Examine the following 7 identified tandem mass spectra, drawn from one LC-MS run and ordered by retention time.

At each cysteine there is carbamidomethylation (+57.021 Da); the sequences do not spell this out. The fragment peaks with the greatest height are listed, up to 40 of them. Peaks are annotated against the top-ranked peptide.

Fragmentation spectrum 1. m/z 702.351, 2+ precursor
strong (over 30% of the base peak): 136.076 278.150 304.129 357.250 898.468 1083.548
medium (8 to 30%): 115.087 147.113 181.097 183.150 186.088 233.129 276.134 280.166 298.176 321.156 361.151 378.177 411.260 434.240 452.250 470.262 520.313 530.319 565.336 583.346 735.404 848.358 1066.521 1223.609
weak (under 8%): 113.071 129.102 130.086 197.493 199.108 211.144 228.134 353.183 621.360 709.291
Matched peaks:
immonium Y 136.076
y9 1083.548
y3 357.250
y7 898.468
b2-NH3 304.129
y1 147.113
y4 520.313
y6 735.404
b2 321.156
b3-NH3 361.151
GQ internal 186.088
PI-CO internal 183.150
b3 378.177
y9-NH3 1066.521
y10-NH3 1223.609
y1-H2O 129.102
y5 621.360
PI internal 211.144
y1-NH3 130.086
Rank 1: YR(cit)GQYNTYPIK
Estimated confidence: confident
Also possible: none found
Chemical formula: C65H94N16O19
Protein match: Protein transport protein Sec61 subunit alpha isoform 1 (SEC61A1, P61619)
Position in protein: 272-282
Measured neutral mass: 1402.687 Da

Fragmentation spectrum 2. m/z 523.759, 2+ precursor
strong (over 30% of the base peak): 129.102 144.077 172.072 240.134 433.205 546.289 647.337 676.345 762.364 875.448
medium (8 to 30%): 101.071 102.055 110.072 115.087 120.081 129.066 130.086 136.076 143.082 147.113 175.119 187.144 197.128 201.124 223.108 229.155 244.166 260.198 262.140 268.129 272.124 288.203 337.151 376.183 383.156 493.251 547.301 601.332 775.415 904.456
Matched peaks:
b1 172.072
y4 433.205
y7 762.364
y6 647.337
y8 875.448
a1 144.077
y5 546.289
y1-H2O 129.102
immonium Q 101.071
y1 147.113
y2 262.140
y3 376.183
y1-NH3 130.086
b3-NH3 383.156
b2-NH3 268.129
Rank 1: (carb)-QLDTLGNDK
Estimated confidence: confident
Also possible: none found
Chemical formula: C42H71N13O18
Protein match: Keratin, type II cytoskeletal 4 (KRT4, P19013)
Position in protein: 198-206
Measured neutral mass: 1045.503 Da

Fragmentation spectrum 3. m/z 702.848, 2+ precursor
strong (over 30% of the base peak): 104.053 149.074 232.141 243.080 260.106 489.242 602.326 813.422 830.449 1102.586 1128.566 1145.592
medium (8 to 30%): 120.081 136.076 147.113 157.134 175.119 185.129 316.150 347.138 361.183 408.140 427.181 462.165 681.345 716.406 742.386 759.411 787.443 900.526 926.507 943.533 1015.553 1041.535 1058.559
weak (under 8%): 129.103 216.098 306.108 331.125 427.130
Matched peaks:
immonium M 104.053
b2 260.106
y5 602.326
y10-NH3 1128.566
y10 1145.592
y7 830.449
b2-NH3 243.080
y4 489.242
y2 232.141
y7-NH3 813.422
y6 759.411
y3 361.183
y6-NH3 742.386
y8 943.533
b3 347.138
b4 462.165
y9-NH3 1041.535
SDL internal 316.150
y8-NH3 926.507
y9 1058.559
LA-CO internal 157.134
y1 175.119
LA internal 185.129
QS internal 216.098
QSD internal 331.125
Rank 1: MQSDLAR(cit)LQEGR
Estimated confidence: fairly confident
Also possible: none found
Chemical formula: C56H97N19O21S
Protein match: Periplakin (PPL, O60437)
Position in protein: 52-63
Measured neutral mass: 1403.681 Da

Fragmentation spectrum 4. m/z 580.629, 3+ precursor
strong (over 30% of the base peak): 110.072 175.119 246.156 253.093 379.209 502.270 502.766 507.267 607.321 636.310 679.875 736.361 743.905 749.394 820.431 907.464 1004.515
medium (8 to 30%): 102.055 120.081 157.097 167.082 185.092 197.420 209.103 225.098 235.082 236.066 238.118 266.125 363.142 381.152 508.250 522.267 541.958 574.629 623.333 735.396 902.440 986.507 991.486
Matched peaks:
b2 253.093
b6 736.361
y2 246.156
y12^2+ 743.905
y11^2+ 679.875
b5 607.321
immonium H 110.072
y8^2+ 502.270
y1 175.119
y12-NH3^2+ 735.396
y10^2+ 623.333
a2 225.098
immonium E 102.055
b3 381.152
immonium F 120.081
y8-NH3 986.507
b2-H2O 235.082
p-NH3^3+ 574.629
y13^3+ 541.958
y4 522.267
b3-H2O 363.142
Rank 1: DHQLLEPIRDFEAR via the M+1 peak
Estimated confidence: fairly confident
Also possible: none found
Chemical formula: C76H119N23O24
Protein match: Tripartite motif-containing protein 29 (TRIM29, Q14134)
Position in protein: 210-223
Measured neutral mass: 1738.865 Da (M+1 peak)
Likely also present: AHGLEVEPSALEQGFR, 3+, precursor 580.63. Ions: b2 209.103, b3 266.125, b4 379.209, y4 507.267, b5 508.250, y5 636.310, y6 749.394, y7 820.431, y8 907.464, b10 991.486, y9 1004.515

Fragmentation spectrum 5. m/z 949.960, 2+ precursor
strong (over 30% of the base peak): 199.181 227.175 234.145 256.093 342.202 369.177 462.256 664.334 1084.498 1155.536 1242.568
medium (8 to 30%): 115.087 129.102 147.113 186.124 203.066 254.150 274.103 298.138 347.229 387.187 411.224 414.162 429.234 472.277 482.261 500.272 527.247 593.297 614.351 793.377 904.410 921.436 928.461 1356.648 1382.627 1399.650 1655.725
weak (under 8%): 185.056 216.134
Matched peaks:
a2 199.181
y11 1242.568
y2 234.145
y9 1084.498
b2 227.175
y10 1155.536
y4 462.256
y6 664.334
DSA-H2O internal 256.093
b3 342.202
IDSA internal 387.187
y7 793.377
y5 593.297
y8 921.436
y3 347.229
b5-H2O 482.261
b5 500.272
y8-NH3 904.410
y12-NH3 1382.627
b4 429.234
y1 147.113
DSA internal 274.103
y1-H2O 129.102
b4-H2O 411.224
a5 472.277
y15-NH3 1655.725
DS internal 203.066
y12 1399.650
y2-H2O 216.134
DS-H2O internal 185.056
Rank 1: IIDSAR(cit)SAYQEAMDISK
Estimated confidence: confident
Also possible: none found
Chemical formula: C80H131N21O30S
Protein match: 14-3-3 protein sigma (SFN, P31947)
Position in protein: 143-159
Measured neutral mass: 1897.905 Da

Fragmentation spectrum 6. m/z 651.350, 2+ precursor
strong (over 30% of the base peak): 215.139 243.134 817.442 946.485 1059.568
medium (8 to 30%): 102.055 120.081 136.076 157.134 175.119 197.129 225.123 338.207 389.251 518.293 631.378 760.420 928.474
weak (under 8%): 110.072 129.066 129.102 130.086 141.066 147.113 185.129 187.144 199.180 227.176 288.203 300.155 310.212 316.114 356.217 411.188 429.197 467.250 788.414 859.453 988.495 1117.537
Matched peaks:
y7 817.442
a2 215.139
b2 243.134
y8 946.485
y9 1059.568
y5 631.378
y4 518.293
y8-H2O 928.474
y1 175.119
y3 389.251
b3-H2O 338.207
y6 760.420
b2-H2O 225.123
a1 102.055
LEG internal 300.155
b3 356.217
LL-CO internal 199.180
y2 288.203
EGE internal 316.114
LL internal 227.176
b4-H2O 467.250
LEGE internal 429.197
Rank 1: Q(deam)LLEGELETLR
Estimated confidence: confident
Also possible: none found
Chemical formula: C56H96N14O21
Protein match: Periplakin (PPL, O60437)
Position in protein: 1474-1484
Measured neutral mass: 1300.685 Da

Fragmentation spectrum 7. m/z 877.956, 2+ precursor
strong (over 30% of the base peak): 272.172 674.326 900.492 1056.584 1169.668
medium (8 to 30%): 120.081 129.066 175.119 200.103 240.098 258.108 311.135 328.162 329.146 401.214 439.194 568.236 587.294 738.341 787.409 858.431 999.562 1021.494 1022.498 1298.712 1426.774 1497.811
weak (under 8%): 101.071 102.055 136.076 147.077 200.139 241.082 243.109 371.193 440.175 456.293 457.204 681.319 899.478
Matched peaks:
y9 1056.584
y7 900.492
y2 272.172
y10 1169.668
y5 674.326
b2-H2O 240.098
y6 787.409
y11 1298.712
b3-H2O 311.135
b2 258.108
b5-H2O 568.236
y8 999.562
b3 329.146
QA internal 200.103
y13 1497.811
b4-H2O 439.194
QAQ internal 328.162
y12 1426.774
y4 587.294
y3 401.214
b7-H2O 738.341
y1 175.119
b2-NH3 241.082
QEL internal 371.193
b6-H2O 681.319
immonium Q 101.071
b4 457.204
b4-NH3 440.175
a1 102.055
Rank 1: EQAQELGVLLSWEPR
Estimated confidence: confident
Also possible: none found
Chemical formula: C78H123N21O25
Protein match: Ankyrin repeat domain-containing protein 35 (ANKRD35, Q8N283)
Position in protein: 339-353
Measured neutral mass: 1753.897 Da

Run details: Taxon: Homo sapiens. Recorded for this sample: material: saliva; clinical group: healthy; fraction: 4. The digestion used trypsin. Precursor fragmentation: HCD.